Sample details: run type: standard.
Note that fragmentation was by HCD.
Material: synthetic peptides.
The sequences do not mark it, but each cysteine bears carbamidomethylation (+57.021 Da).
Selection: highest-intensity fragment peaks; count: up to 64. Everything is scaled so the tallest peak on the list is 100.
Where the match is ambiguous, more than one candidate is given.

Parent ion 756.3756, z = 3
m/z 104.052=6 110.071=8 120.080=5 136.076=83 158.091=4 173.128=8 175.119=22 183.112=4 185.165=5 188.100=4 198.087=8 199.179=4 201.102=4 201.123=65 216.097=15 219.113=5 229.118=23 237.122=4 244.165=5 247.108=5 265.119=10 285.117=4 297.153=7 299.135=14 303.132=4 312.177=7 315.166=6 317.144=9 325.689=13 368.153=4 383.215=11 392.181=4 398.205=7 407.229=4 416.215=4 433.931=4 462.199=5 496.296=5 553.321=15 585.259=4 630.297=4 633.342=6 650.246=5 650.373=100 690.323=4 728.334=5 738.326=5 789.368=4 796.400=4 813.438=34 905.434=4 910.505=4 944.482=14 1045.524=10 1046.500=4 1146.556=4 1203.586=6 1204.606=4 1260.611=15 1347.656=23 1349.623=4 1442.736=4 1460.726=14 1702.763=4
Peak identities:
104.052 imm. M
110.071 imm. H
136.076 imm. Y
158.091 y1-NH3
175.119 y1
198.087 internal-TN-H2O
201.123 a2
216.097 internal-TN
229.118 b2
237.122 internal-YT-CO
247.108 internal-YT-H2O
265.119 internal-YT
297.153 internal-NTV-H2O
299.135 internal-TNT-H2O
303.132 internal-SGGT
312.177 y2
315.166 internal-NTV
317.144 internal-TNT
325.689 y6 2+
383.215 y3
392.181 b3
407.229 y7 2+
416.215 internal-TNTV
496.296 y4
553.321 y5
633.342 y6-NH3
650.373 y6
789.368 b7-H2O
796.400 y7-NH3
813.438 y7
944.482 y8
1045.524 y9
1046.500 b10-H2O
1146.556 y10
1203.586 y11
1260.611 y12
1347.656 y13
1442.736 y14-H2O
1460.726 y14
Interpretation: DLYTNTVLSGGTTMYPGIAHR
Match probability: 0.99
Modified residues: none; Precursor mass error: -0.1 ppm; Bond coverage: 16 of 20; Measured neutral mass: 2266.105 Da